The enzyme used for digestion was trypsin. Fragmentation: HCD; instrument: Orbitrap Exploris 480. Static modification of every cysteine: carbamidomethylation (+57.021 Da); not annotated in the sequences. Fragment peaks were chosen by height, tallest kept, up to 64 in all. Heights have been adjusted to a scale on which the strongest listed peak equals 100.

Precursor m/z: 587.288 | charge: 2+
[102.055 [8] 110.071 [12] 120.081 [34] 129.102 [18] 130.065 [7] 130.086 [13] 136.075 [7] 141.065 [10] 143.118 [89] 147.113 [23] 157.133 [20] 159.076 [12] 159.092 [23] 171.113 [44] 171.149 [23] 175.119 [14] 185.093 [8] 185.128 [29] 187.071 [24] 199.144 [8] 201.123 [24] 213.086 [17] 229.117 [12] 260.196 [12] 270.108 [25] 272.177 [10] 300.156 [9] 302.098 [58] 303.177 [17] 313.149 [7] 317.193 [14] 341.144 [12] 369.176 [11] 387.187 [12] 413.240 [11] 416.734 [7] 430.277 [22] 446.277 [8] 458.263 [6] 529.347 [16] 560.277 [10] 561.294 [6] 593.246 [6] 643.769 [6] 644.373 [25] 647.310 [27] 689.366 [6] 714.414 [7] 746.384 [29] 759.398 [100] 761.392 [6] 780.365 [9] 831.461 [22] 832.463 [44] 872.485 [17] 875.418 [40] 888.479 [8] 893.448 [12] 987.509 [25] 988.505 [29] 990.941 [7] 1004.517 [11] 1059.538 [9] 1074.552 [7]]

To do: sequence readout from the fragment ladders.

The 2+ precursor at m/z 587.288 corresponds to a neutral mass of 1172.561 Da.

Starting from water plus a proton (19.018), the y series reads from the C-terminus:
y1 175.119: +156.101 = R
y3 317.193: +142.074 = a mass that would fit A + A
y4 430.277: +113.084 = L/I
y5 529.347: +99.070 = V
y6 644.373: +115.026 = D
y7 759.398: +115.025 = D
y8 872.485: +113.087 = L/I
y9 987.509: +115.024 = D
Delta (MH+ - last y): 186.06 = perhaps W, or A + D, or E + G (order unknown)

b ladder, starting at 1.007 for a proton, read from the N-terminus:
b? 187.071: +186.064 = perhaps W, or A + D, or E + G (order unknown)
b? 302.098: +115.027 = D

That gives <gap 186.064>DLDDVL<gap 142.074>R; these steps do not settle the rest. Each L may be isoleucine.

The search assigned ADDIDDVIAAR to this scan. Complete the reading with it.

186.064: AD, 186.064 by calculation
142.074: AA, 142.074 by calculation
The whole peptide comes to 1172.567 Da, against 1172.561 measured.

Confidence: 0.99
Ion assignments: a2 159.076 | y1 175.119 | b2 187.071 | b3 302.098 | y3 317.193 | y4 430.277 | y5 529.347 | y6 644.373 | y7 759.398 | y8 872.485 | y9 987.509
Likely co-fragmented peptide: IAIDLSAADQR (2+, m/z 586.81): b2 185.128 | y2 303.177 | b4 413.240 | y5 560.277 | y6 647.310 | y8 875.418 | y9 988.505 | y10 1059.538